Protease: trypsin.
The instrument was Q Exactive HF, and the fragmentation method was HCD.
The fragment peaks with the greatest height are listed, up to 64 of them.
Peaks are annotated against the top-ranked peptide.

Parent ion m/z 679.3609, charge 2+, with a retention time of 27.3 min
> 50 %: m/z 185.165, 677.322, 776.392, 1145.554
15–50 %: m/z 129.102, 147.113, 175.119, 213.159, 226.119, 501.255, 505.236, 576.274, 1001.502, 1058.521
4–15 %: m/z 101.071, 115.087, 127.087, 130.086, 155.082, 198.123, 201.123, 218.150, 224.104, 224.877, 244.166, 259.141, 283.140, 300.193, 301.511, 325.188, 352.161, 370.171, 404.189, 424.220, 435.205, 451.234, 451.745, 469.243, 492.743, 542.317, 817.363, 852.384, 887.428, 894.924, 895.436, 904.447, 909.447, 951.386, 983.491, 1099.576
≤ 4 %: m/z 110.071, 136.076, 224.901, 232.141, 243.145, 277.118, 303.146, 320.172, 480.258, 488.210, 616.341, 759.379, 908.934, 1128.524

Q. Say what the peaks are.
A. 175.119 y_1 +R | 404.189 y_3 +ND | 505.236 y_4 +T | 576.274 y_5 +A | 677.322 y_6 +T | 776.392 y_7 +V | 904.447 y_8 +Q | 1001.502 y_9 +P | 501.255 y_9 2+ | 1058.521 y_10 +G | 1145.554 y_11 +S | 213.159 b_2 +VL | 300.193 b_3 +S | 488.210 y_4-NH3 | 887.428 y_8-NH3 | 983.491 y_9-H2O | 492.743 y_9-NH3 2+ | 1128.524 y_11-NH3 | 185.165 a_2 | 127.087 internal-GP-CO | 155.082 internal-GP | 198.123 internal-PQ-CO | 201.123 internal-LS | 226.119 internal-PQ | 283.140 internal-GPQ | 325.188 internal-PQV | 370.171 internal-SGPQ | 101.071 Imm-Q

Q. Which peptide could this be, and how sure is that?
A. VLSGPQVTATNDR
How sure: 0.99

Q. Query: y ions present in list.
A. y1, y3, y4, y5, y6, y7, y8, y9, y10 and y11.